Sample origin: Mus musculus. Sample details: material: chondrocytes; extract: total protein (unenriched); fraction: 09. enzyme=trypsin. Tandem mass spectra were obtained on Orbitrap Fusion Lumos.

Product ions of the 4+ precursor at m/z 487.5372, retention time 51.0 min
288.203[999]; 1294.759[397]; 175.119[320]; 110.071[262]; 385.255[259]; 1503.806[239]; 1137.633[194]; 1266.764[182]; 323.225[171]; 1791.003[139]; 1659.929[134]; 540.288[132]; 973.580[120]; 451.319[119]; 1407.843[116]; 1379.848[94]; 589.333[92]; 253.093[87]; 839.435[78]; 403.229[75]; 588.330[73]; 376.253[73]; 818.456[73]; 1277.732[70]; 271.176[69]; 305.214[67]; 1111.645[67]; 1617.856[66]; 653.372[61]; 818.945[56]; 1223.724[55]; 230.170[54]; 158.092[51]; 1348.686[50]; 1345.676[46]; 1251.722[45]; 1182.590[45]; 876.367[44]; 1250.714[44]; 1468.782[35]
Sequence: (tmtpro)-SGNLDK(tmtpro)ALDHLR
Posterior probability: 80%
Alternatives: (tmtpro)-SGNLDK(tmtpro)ALHDLR (5%)
Two adjacent residues could be the other way round.
Assigned peaks for the first candidate: 110.071 imm H; 158.092 y1-NH3; 175.119 y1; 253.093 internal DH; 271.176 y2-NH3; 288.203 y2; 305.214 cleaved tag; 540.288 y4; 653.372 y5; 1223.724 b6; 1266.764 a7; 1277.732 b7-NH3; 1294.759 b7; 1379.848 a8; 1407.843 b8; 1659.929 b10